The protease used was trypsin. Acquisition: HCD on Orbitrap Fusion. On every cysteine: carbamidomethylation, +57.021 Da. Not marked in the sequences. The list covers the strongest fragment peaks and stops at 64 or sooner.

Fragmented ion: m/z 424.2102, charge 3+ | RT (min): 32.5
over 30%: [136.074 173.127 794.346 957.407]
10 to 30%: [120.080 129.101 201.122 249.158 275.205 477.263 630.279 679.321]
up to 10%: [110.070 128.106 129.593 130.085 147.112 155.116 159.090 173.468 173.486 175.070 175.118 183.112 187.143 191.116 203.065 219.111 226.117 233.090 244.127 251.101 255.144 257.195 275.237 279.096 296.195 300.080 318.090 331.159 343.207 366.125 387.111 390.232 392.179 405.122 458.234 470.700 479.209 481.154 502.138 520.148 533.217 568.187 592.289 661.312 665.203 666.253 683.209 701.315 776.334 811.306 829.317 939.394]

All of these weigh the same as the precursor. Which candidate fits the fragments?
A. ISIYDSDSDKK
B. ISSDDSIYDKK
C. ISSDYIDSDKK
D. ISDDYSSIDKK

(A)

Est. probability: 99%
Matched peaks:
ion	m/z
y1+	147.112
y2+	275.205
y3+	390.232
y8+	957.407
y8++	479.209
b2+	201.122
b4+	477.263
b5+	592.289
b6+	679.321
b7+	794.346
y1-H2O+	129.101
y1-NH3+	130.085
y2-H2O+	257.195
y2-NH3++	129.593
y6-H2O++	331.159
y8-H2O+	939.394
y8-NH3++	470.700
b2-H2O+	183.112
b3-H2O+	296.195
b6-H2O+	661.312
b7-H2O+	776.334
a2+	173.127
internal DS-CO	175.070
internal DS	203.065
internal DK	244.127
internal YD-CO	251.101
internal YD	279.096
internal DSD-H2O	300.080
internal DSD	318.090
internal YDS	366.125
internal IYD	392.179
internal DSDS	405.122
internal YDSD	481.154
imm(Y)	136.074